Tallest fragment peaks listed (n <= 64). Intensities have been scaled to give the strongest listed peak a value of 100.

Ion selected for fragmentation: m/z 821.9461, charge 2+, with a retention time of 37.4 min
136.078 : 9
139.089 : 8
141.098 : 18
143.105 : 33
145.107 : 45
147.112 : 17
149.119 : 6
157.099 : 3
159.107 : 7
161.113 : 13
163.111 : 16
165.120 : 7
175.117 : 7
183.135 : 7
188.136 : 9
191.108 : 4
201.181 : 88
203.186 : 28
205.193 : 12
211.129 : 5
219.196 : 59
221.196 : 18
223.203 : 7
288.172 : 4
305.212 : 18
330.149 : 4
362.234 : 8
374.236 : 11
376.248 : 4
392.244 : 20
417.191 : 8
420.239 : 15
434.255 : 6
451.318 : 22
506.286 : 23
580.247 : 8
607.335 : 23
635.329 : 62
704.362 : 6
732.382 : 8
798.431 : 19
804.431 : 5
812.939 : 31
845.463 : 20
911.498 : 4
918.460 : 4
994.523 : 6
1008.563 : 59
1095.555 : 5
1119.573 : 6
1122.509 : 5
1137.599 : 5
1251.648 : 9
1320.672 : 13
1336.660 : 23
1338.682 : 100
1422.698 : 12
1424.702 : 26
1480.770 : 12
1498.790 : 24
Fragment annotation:
- y1 +K(itraq8), 451.318
- y4 +YSN(-nh3), 798.431
- y6 +PI, 1008.563
- y7 +E, 1137.599
- y8 +N, 1251.648
- b1 +(itraq8)-S, 392.244
- b2 +N, 506.286
- b3 +E, 635.329
- b4 +P, 732.382
- b5 +I, 845.463
- b7 +YS, 1095.555
- a3, 607.335
- parent-H2O++, 812.939
- intact tag, 305.212
Top hit: (itraq8)-SNEPIYSN(-nh3)K(itraq8)
Estimated confidence: 90%
PTMs: an iTRAQ 8-plex tag on the N-terminus, ammonia loss on N8 and an iTRAQ 8-plex tag on K9
Elemental formula: C59[13C]14H115N17[15N]2O23
Calculated monoisotopic mass: 1641.8824 Da
Precursor mass error: -2.9 ppm
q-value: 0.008
Neutral mass: 1641.878 Da

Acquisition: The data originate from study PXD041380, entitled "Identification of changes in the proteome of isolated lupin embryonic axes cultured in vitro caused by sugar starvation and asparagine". The study's record names Lupinus albus and Lupinus mutabilis. Experimental condition: material: embryonic axes; time: 96 h in vitro culture; medium: Heller medium. The enzyme used for digestion was trypsin. Spectra from Q Exactive.